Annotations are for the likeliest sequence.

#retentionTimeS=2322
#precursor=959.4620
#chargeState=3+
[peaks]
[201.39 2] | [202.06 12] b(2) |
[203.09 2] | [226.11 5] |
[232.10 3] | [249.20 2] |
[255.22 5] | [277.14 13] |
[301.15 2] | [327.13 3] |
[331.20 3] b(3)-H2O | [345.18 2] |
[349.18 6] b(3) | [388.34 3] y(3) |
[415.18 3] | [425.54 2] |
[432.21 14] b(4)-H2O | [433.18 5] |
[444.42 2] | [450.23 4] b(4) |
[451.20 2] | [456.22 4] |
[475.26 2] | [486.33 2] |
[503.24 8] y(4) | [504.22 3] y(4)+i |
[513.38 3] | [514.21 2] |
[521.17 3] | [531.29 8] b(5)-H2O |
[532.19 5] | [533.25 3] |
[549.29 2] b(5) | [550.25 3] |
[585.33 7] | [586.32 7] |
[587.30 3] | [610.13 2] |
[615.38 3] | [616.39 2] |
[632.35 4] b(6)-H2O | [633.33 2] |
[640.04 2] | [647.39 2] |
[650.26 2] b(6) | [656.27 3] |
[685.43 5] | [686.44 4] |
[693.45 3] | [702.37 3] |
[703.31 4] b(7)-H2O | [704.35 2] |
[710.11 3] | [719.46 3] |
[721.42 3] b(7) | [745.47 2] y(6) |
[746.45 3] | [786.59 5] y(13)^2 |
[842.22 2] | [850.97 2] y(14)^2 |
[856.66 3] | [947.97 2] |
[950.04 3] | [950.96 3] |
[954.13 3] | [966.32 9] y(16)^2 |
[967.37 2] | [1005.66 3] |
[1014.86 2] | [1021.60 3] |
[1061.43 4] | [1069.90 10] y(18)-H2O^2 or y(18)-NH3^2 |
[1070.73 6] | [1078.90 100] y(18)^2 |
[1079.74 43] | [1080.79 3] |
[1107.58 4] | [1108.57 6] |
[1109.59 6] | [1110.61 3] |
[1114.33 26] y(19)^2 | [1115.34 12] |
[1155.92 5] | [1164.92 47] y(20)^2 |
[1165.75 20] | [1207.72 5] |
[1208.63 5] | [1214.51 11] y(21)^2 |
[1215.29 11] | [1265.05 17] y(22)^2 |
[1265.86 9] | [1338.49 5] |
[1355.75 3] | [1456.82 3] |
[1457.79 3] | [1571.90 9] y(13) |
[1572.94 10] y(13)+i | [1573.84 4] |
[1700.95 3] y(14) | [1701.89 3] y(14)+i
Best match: SNFTVTAPQTEEPEENEEVELDKIK - confident, 99%
Chemical formula: C123H194N30O49
Calculated monoisotopic mass: 2875.3611 Da
Error: +1.1 ppm
Explained intensity: 50%
Bonds covered: 12 of 24
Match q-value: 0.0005
Neutral mass: 2875.364 Da
Order not shown by the fragments: S1-N2, P8-Q9, T10-E11, P13-V19, E20-L21, K23-K25

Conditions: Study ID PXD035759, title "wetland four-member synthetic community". Enzymatic digestion was performed using trypsin. Recorded with HCD fragmentation (instrument: LTQ Orbitrap Elite). Fragment m/z values are accurate only to about 0.5.